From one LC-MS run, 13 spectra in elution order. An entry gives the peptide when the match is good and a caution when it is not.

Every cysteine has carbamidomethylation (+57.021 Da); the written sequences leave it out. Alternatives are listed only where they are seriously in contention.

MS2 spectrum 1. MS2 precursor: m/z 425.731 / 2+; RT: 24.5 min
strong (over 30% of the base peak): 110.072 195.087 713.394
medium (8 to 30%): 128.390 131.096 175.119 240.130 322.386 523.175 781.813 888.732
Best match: HGALAPER
ID confidence: 75%
Close rivals: another sequence or form (25%)
Ion assignments:
175.119 → y_1
713.394 → y_7
195.087 → b_2
110.072 → imm H

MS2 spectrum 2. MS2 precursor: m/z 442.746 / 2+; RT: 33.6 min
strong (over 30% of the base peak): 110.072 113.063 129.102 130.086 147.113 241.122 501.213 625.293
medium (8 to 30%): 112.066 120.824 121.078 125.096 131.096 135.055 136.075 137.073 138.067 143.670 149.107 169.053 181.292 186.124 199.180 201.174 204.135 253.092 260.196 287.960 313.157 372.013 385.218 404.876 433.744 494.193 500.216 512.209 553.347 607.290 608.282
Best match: HDTGTILK
ID confidence: 70%
Close rivals: another sequence or form (30%)
Ion assignments:
147.113 → y_1
260.196 → y_2
253.092 → b_2
512.209 → b_5
625.293 → b_6
129.102 → y_1-H2O
130.086 → y_1-NH3
494.193 → b_5-H2O
433.744 → precursor-H2O 2+
110.072 → imm H

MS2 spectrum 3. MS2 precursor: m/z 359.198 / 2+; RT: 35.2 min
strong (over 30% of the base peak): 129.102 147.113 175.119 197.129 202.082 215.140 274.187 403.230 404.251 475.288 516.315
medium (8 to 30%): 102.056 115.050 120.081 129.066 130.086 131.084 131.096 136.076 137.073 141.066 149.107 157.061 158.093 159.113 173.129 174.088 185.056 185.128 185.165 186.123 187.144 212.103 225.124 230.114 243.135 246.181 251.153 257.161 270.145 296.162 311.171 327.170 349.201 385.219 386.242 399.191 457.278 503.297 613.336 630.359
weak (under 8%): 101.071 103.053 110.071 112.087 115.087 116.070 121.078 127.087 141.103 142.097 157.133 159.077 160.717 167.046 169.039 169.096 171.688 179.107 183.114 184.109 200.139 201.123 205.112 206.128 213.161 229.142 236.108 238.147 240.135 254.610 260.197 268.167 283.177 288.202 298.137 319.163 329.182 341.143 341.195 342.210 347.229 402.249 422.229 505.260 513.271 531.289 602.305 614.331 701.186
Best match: GGSLEVR
ID confidence: 60%
Close rivals: another sequence or form (40%)
Ion assignments:
175.119 → y_1
274.187 → y_2
403.230 → y_3
516.315 → y_4
115.050 → b_2
202.082 → b_3
158.093 → y_1-NH3
257.161 → y_2-NH3
385.219 → y_3-H2O
174.088 → a_3
102.056 → imm E
112.087 → imm R-NH3

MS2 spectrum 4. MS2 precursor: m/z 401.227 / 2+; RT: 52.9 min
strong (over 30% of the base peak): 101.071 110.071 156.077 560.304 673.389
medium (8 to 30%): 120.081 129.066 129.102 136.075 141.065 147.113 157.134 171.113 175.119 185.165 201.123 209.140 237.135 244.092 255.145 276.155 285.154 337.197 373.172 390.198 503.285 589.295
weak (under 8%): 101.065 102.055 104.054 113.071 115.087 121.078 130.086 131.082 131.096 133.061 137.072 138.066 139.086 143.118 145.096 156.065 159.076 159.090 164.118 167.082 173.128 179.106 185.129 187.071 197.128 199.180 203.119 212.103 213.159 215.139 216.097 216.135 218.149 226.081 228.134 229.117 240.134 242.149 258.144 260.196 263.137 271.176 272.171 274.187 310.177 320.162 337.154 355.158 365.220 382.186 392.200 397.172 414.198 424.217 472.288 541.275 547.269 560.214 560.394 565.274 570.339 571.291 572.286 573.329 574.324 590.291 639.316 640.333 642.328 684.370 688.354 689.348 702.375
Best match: GALGLNEK
ID confidence: 95%
Theoretical neutral mass: 800.4392 Da
Bond coverage: 6 of 7
Ion assignments:
147.113 → y_1
276.155 → y_2
390.198 → y_3
503.285 → y_4
560.304 → y_5
673.389 → y_6
337.197 → y_6 2+
129.066 → b_2
242.149 → b_3
129.102 → y_1-H2O
130.086 → y_1-NH3
258.144 → y_2-H2O
373.172 → y_3-NH3
101.071 → a_2
285.154 → int. GLN
414.198 → int. GLNE
102.055 → imm E

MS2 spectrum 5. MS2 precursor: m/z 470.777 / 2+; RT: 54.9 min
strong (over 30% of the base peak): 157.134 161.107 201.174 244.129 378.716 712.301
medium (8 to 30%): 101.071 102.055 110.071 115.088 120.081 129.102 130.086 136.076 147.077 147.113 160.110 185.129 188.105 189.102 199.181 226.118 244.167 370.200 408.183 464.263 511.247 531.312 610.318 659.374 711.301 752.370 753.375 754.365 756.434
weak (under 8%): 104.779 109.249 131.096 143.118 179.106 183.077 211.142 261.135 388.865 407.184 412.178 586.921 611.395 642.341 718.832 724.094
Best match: LAPQGEVVK
ID confidence: 75%
Close rivals: another sequence or form (25%)
Ion assignments:
147.113 → y_1
531.312 → y_5
659.374 → y_6
756.434 → y_7
378.716 → y_7 2+
185.129 → b_2
129.102 → y_1-H2O
130.086 → y_1-NH3
642.341 → y_6-NH3
370.200 → y_7-NH3 2+
157.134 → a_2
511.247 → int. PQGEV
610.318 → int. PQGEVV
101.071 → imm Q
102.055 → imm E

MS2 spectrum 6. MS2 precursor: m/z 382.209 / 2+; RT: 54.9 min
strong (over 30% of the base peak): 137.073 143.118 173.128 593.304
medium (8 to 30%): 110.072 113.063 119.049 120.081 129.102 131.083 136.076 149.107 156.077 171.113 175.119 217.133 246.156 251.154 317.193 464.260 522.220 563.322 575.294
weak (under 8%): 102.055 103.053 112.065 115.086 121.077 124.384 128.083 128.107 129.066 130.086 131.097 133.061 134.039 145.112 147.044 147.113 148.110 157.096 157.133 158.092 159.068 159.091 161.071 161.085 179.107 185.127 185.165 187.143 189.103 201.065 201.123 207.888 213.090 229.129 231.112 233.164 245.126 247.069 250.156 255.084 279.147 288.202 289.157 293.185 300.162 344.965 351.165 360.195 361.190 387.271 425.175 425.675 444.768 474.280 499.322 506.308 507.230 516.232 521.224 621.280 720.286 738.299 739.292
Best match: AVEFAAR
ID confidence: 85%
Close rivals: another sequence or form (15%)
Theoretical neutral mass: 762.4024 Da
Bond coverage: 5 of 6
Ion assignments:
175.119 → y_1
246.156 → y_2
317.193 → y_3
464.260 → y_4
593.304 → y_5
171.113 → b_2
158.092 → y_1-NH3
229.129 → y_2-NH3
575.294 → y_5-H2O
143.118 → a_2
102.055 → imm E
120.081 → imm F

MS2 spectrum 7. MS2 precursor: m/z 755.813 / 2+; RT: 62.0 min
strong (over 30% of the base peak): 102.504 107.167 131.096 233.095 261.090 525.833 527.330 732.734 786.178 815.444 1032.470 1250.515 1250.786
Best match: MESMQEEGPETSR
ID confidence: 60%
Close rivals: another sequence or form (40%)
Ion assignments:
1032.470 → y_9
1250.515 → y_11
261.090 → b_2
233.095 → a_2

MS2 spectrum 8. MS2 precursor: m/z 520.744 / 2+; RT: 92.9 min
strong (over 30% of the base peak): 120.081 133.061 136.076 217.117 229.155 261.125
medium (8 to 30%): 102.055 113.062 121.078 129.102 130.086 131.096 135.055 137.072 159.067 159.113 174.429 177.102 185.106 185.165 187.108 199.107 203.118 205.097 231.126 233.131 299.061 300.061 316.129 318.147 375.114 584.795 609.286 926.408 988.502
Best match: no reliable match

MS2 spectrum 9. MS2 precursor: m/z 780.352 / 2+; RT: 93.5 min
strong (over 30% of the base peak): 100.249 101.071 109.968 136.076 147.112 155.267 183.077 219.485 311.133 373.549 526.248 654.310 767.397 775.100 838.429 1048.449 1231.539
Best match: EAQDDYAIQSYEK
ID confidence: 99%
Theoretical neutral mass: 1558.6787 Da
Bond coverage: 6 of 12
Ion assignments:
147.112 → y_1
526.248 → y_4
654.310 → y_5
767.397 → y_6
838.429 → y_7
1231.539 → y_10
183.077 → b_2-H2O
311.133 → b_3-H2O
101.071 → imm Q
136.076 → imm Y

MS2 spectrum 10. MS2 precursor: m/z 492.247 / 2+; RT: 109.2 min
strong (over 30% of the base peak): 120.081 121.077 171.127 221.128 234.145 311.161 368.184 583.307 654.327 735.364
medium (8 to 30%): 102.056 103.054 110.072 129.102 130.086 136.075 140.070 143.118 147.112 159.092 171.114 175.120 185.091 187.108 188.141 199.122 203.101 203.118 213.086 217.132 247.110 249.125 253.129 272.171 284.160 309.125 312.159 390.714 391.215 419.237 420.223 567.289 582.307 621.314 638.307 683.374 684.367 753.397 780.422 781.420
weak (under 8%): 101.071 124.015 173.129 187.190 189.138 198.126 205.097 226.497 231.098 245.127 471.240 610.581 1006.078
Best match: ETVSFWSK
ID confidence: 98%
Theoretical neutral mass: 982.4760 Da
Bond coverage: 6 of 7
Ion assignments:
147.112 → y_1
234.145 → y_2
420.223 → y_3
567.289 → y_4
654.327 → y_5
753.397 → y_6
231.098 → b_2
129.102 → y_1-H2O
130.086 → y_1-NH3
213.086 → b_2-H2O
312.159 → b_3-H2O
102.056 → a_1
203.101 → a_2
120.081 → imm F
159.092 → imm W

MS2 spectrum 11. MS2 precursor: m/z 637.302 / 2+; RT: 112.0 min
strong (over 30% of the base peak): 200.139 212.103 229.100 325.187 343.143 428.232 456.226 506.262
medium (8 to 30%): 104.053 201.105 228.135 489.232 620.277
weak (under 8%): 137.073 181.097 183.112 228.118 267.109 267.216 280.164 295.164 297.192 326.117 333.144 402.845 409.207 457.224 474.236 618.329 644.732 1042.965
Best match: not identified

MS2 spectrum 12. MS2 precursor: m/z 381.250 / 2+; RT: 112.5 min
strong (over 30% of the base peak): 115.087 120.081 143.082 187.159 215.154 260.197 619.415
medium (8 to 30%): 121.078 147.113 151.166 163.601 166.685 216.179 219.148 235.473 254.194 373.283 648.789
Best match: AAFVILK
ID confidence: 75%
Close rivals: another sequence or form (25%)
Ion assignments:
147.113 → y_1
260.197 → y_2
373.283 → y_3
619.415 → y_5
143.082 → b_2
115.087 → a_2
120.081 → imm F

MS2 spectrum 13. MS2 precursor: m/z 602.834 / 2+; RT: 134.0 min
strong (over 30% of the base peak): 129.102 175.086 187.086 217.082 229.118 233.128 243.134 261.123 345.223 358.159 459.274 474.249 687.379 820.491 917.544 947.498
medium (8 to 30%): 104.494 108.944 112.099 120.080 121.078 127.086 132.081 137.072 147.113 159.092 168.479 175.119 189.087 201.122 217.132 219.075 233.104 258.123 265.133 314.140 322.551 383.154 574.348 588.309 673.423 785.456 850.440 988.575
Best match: TDAPFNSVILK
ID confidence: 90%
Theoretical neutral mass: 1203.6499 Da
Bond coverage: 5 of 10
Ion assignments:
147.113 → y_1
673.423 → y_6
820.491 → y_7
917.544 → y_8
459.274 → y_8 2+
988.575 → y_9
217.082 → b_2
129.102 → y_1-H2O
189.087 → a_2
120.080 → imm F

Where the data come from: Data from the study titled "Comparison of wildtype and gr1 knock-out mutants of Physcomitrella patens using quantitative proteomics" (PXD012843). Origin (species): Physcomitrium patens. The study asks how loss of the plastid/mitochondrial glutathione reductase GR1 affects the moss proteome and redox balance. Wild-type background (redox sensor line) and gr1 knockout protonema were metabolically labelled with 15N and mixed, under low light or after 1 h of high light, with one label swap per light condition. Conditions of this sample: material: protonema; treatment: high light; time: 1 h; mixed genotypes: wild type background (plastid roGFP2 sensor line) and gr1 knockout. Enzymatic digestion was performed using trypsin. The spectra come from Q Exactive, and fragmentation was by HCD.